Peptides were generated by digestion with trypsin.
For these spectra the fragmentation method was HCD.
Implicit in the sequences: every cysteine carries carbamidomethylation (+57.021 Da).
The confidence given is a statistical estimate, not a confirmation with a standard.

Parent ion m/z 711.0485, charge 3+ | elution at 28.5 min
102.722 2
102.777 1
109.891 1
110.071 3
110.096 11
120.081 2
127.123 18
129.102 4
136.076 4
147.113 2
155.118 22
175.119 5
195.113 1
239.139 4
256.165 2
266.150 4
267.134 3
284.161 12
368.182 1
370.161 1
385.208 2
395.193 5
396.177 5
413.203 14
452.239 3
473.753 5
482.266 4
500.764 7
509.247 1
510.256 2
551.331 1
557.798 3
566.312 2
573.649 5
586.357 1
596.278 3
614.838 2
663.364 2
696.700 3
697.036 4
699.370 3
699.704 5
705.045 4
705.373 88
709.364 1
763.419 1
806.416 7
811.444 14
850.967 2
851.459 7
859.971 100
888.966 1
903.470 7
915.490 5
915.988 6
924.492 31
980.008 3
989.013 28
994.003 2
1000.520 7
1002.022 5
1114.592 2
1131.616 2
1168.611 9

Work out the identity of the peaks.
y17++ at 859.97, precursor-NH3+++ at 705.37, y18++ at 924.49, y19++ at 989.01, b1 at 155.12, a1 at 127.12, b3 at 413.20, y16++ at 811.44, b2 at 284.16, y12 at 1168.61, y17-NH3++ at 851.46, y8 at 806.42, y9 at 903.47, y10 at 1000.52, y10++ at 500.76, y18-H2O++ iso1 at 915.99, y1 at 175.12, y17+++ at 573.65, b3-H2O at 395.19, y18-H2O++ at 915.49, b8-NH3++ at 473.75, b3-NH3 at 396.18, Y immonium at 136.08, b2-H2O at 266.15, precursor-H2O+++ at 705.05, b8++ at 482.27, y6 at 596.28, b2-NH3 at 267.13, y19-H2O++ at 980.01, y9++ at 452.24, b10-NH3++ at 557.80, b12++ at 663.36, y17-H2O++ at 850.97, b11++ at 614.84, b10++ at 566.31, b4 at 510.26, b10 at 1131.62, a3 at 385.21, b10-NH3 at 1114.59, a2 at 256.17, int(PP) at 195.11, b18-NH3++ at 888.97, y7 at 709.36, int(PPSLR) at 551.33, y5 at 509.25

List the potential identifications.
{"(+26)-KEEPPSLRPAPPPISGGGYR": "probable"}